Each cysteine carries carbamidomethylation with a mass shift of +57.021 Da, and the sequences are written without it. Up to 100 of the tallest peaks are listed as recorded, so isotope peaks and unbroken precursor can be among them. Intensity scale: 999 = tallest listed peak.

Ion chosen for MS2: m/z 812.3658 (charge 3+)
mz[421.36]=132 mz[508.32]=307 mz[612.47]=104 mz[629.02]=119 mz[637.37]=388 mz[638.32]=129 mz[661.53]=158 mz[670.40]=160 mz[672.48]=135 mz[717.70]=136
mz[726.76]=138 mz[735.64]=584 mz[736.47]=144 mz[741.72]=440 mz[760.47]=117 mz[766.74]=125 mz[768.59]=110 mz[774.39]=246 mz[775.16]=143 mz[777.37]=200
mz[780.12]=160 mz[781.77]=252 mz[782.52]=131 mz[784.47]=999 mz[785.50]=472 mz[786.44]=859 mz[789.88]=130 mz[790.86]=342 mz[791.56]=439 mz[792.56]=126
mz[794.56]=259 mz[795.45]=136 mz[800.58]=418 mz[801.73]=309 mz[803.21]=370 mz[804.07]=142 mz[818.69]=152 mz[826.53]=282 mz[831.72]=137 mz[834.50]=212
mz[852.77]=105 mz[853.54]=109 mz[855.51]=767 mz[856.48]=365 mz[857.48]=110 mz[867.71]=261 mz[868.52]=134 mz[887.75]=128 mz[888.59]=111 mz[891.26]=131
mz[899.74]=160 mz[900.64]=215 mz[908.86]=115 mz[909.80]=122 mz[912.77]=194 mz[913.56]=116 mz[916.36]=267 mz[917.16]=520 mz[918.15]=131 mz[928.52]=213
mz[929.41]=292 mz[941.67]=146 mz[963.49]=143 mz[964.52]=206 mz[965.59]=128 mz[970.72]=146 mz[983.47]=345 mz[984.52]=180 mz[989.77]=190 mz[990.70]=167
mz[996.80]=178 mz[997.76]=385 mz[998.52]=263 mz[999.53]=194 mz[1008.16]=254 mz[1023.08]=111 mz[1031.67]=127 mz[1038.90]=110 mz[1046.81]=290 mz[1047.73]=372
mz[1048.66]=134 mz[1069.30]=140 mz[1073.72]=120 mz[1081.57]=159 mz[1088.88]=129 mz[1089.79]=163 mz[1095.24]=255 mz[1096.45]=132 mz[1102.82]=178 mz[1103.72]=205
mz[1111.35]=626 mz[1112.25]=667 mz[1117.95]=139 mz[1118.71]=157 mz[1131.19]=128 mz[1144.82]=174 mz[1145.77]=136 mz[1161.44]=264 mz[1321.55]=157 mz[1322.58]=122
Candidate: EEDDELREYCLQAFESFVR
Reliability: confident, 99%
Molecular formula: C105H155N27O38S
Calculated monoisotopic mass: 2434.0747 Da
Precursor mass error: +0.4 ppm
Share of listed intensity explained: 27%
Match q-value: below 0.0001
Observed mass: 2434.076 Da
Stretches of unproven order: E1-D3, D4-Y9
Labelled peaks: y3 421.36, y4 508.32, y10++ 629.02, y5 637.37, y5 isotope 638.32, b10++ 670.40, b11++ or y17+++ 726.76, y6 784.47, y6 isotope 785.50, b12++ 790.86, b13++ 826.53, y7 855.51, y7 isotope 856.48, b15++ 964.52, y8 983.47, y8 isotope 984.52, b16++ 1008.16, y16++ 1031.67, b17++ 1081.57, b18++ 1131.19, b10-H2O 1321.55, b10-H2O isotope 1322.58

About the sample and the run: The biological source of the sample is Magallana gigas. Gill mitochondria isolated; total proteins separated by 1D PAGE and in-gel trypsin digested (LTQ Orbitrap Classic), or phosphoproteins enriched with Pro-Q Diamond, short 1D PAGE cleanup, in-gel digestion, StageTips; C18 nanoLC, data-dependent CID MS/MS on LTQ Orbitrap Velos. Conditions of this sample: material: gill mitochondria; extract: phosphoprotein-enriched mitochondrial proteins. The protease here was trypsin. The fragment scans are low resolution (about ±0.5 m/z).